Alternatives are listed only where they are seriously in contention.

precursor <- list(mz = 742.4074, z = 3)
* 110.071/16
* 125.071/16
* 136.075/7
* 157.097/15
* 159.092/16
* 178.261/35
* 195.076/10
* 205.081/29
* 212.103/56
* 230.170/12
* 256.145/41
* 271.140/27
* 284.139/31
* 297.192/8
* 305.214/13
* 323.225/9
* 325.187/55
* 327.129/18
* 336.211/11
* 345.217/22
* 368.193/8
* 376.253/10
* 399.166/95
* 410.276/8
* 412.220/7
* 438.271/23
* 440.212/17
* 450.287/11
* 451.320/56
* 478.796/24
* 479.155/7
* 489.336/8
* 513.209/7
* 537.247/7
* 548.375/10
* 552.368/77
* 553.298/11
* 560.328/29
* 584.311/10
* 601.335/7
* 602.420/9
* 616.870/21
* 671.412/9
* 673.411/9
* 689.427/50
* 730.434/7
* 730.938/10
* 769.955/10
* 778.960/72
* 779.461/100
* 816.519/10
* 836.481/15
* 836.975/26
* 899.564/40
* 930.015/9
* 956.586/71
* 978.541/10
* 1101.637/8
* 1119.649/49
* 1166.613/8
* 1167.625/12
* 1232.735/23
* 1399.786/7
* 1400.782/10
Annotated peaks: 110.071 H immonium, 136.075 Y immonium, 157.097 b2+, 159.092 W immonium, 212.103 int. NP, 256.145 int. PW-CO, 271.140 b3+, 284.139 int. PW, 305.214 whole tag, 325.187 int. PNI, 327.129 int. DPN, 336.211 y3-H2O++, 345.217 y3++, 368.193 b4+, 399.166 int. PWD, 438.271 int. PNIL, 440.212 int. DPNI, 450.287 y5++, 451.320 y1+, 478.796 y6++, 513.209 int. NPWD, 537.247 b5-NH3+, 552.368 y2+, 560.328 y7++, 601.335 int. PNILY, 616.870 y8++, 671.412 y3-H2O+, 673.411 y9++, 689.427 y3+, 730.434 y10++, 730.938 y10++ 13C, 769.955 y11-H2O++, 778.960 y11++, 779.461 y11++ 13C, 836.481 y12++, 836.975 y12++ 13C, 899.564 y5+, 956.586 y6+, 1101.637 y7-H2O+, 1119.649 y7+, 1232.735 y8+
Hits: {"VGNPWDPNILYGPLHTK(+304.21)": "99%"}
Mass error: +1.7 ppm; Matched intensity: 82%; Bond coverage: 14 of 16; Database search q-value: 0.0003; Source protein: Alpha-aminoadipic semialdehyde dehydrogenase (Aldh7a1, Q9DBF1); Location: 359-375; Species: Mus musculus; Order taken from the database: V1-G2, P13-L14

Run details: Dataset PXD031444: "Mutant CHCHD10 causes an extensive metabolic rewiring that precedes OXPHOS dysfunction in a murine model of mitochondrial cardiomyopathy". The sample analysed here came from Mus musculus. The study asks how mutant CHCHD10 drives metabolic rewiring and the mitochondrial integrated stress response in the heart before bioenergetic failure. Heart tissue from CHCHD10 knock-in mutant mice and wild-type controls was profiled by proteomics. Conditions of this sample: material: heart. Enzymatic digestion was performed using trypsin. Fragment spectra were generated by HCD and measured on Orbitrap Fusion Lumos.